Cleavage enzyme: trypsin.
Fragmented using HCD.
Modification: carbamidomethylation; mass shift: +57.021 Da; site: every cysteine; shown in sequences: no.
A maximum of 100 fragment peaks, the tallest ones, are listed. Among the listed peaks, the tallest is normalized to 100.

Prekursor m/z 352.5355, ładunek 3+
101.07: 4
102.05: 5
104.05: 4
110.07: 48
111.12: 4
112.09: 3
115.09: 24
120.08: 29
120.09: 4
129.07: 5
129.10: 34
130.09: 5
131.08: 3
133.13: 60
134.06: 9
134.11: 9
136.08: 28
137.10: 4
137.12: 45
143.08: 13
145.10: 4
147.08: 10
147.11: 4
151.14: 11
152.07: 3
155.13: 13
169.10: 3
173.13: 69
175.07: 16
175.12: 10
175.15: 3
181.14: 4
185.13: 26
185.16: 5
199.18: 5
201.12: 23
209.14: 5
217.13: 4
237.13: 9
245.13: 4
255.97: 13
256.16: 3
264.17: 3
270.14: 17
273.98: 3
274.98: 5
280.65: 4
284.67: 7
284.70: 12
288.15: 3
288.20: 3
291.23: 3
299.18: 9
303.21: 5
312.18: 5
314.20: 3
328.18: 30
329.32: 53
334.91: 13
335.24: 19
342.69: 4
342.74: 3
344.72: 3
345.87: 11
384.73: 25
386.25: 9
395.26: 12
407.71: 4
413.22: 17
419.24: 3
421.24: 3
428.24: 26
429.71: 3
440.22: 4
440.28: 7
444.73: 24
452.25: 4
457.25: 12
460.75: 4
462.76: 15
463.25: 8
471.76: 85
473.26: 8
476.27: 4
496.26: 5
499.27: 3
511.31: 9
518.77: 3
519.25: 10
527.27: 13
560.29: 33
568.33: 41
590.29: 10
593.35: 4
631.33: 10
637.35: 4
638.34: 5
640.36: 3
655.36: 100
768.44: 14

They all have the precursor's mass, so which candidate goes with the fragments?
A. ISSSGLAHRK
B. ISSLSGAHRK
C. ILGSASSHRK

Answer B: ISSLSGAHRK. Matches (b and y ions) = 11 for A, 14 for B and 4 for C.

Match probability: 0.99
Fragment annotation: 101.07 internal-GA-CO, 110.07 Imm-H, 112.09 Imm-R-NH3, 129.07 internal-GA, 129.10 y1-H2O, 130.09 y1-NH3, 147.08 internal-SS-CO, 147.11 y1, 173.13 a2, 175.07 internal-SS, 201.12 b2, 256.16 y4++, 270.14 b3-H2O, 284.67 y5++, 288.15 b3, 303.21 y2, 328.18 y6++, 384.73 y7++, 419.24 y8-H2O++, 428.24 y8++, 462.76 y9-H2O++, 471.76 y9++, 511.31 y4, 568.33 y5, 637.35 y6-H2O, 638.34 y6-NH3, 655.36 y6, 768.44 y7